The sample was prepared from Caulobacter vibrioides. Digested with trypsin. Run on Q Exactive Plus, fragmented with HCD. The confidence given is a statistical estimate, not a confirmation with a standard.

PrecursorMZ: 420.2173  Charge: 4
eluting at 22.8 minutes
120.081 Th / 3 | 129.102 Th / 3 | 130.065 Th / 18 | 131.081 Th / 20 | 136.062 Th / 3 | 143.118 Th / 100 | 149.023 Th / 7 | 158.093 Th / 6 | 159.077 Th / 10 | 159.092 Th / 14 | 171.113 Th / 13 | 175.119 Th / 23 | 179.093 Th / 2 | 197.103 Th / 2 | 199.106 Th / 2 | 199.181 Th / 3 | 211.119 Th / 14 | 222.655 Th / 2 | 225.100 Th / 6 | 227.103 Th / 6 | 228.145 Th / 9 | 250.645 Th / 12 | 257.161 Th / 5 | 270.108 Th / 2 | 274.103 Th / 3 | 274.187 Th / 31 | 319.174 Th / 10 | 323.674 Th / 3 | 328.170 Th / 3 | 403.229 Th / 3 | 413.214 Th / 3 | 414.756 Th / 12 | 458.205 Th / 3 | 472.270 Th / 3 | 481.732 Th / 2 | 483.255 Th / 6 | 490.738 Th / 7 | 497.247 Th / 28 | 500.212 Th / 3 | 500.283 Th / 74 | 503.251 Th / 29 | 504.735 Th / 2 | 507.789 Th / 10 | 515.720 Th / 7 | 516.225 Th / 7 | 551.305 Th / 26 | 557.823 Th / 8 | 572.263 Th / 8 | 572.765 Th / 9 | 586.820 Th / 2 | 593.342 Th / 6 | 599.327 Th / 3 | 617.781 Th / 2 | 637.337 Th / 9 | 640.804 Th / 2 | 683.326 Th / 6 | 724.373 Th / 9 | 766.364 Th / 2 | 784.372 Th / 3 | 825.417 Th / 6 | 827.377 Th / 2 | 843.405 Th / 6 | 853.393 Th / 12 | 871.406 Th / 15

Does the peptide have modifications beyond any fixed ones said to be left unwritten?
Negative.

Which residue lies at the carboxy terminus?
Arginine, R.

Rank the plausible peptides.
GLARPGDWTSHPEVR
P(correct): 0.99

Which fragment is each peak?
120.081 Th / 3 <?> | 129.102 Th / 3 <?> | 130.065 Th / 18 <?> | 131.081 Th / 20 <?> | 136.062 Th / 3 <?> | 143.118 Th / 100 <a2> | 149.023 Th / 7 <?> | 158.093 Th / 6 <y1-NH3> | 159.077 Th / 10 <?> | 159.092 Th / 14 <W immonium> | 171.113 Th / 13 <b2> | 175.119 Th / 23 <y1> | 179.093 Th / 2 <?> | 197.103 Th / 2 <int. SH-CO> | 199.106 Th / 2 <int. PE-CO> | 199.181 Th / 3 <?> | 211.119 Th / 14 <?> | 222.655 Th / 2 <?> | 225.100 Th / 6 <int. SH> | 227.103 Th / 6 <int. PE> | 228.145 Th / 9 <int. AR> | 250.645 Th / 12 <y4++> | 257.161 Th / 5 <y2-NH3> | 270.108 Th / 2 <int. PGD> | 274.103 Th / 3 <?> | 274.187 Th / 31 <y2> | 319.174 Th / 10 <y5++> | 323.674 Th / 3 <?> | 328.170 Th / 3 <?> | 403.229 Th / 3 <y3> | 413.214 Th / 3 <y7++> | 414.756 Th / 12 <?> | 458.205 Th / 3 <?> | 472.270 Th / 3 <?> | 481.732 Th / 2 <?> | 483.255 Th / 6 <y4-NH3> | 490.738 Th / 7 <?> | 497.247 Th / 28 <y8-H2O++> | 500.212 Th / 3 <?> | 500.283 Th / 74 <y4> | 503.251 Th / 29 <y13+++> | 504.735 Th / 2 <?> | 507.789 Th / 10 <?> | 515.720 Th / 7 <?> | 516.225 Th / 7 <?> | 551.305 Th / 26 <?> | 557.823 Th / 8 <?> | 572.263 Th / 8 <?> | 572.765 Th / 9 <?> | 586.820 Th / 2 <?> | 593.342 Th / 6 <?> | 599.327 Th / 3 <?> | 617.781 Th / 2 <?> | 637.337 Th / 9 <y5> | 640.804 Th / 2 <y11++> | 683.326 Th / 6 <?> | 724.373 Th / 9 <y6> | 766.364 Th / 2 <?> | 784.372 Th / 3 <?> | 825.417 Th / 6 <y7> | 827.377 Th / 2 <?> | 843.405 Th / 6 <?> | 853.393 Th / 12 <?> | 871.406 Th / 15 <?>

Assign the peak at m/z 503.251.
Assignment for m/z 503.251: y13+++, i.e. the last 13 residues (ARPGDWTSHPEVR), charge 3+.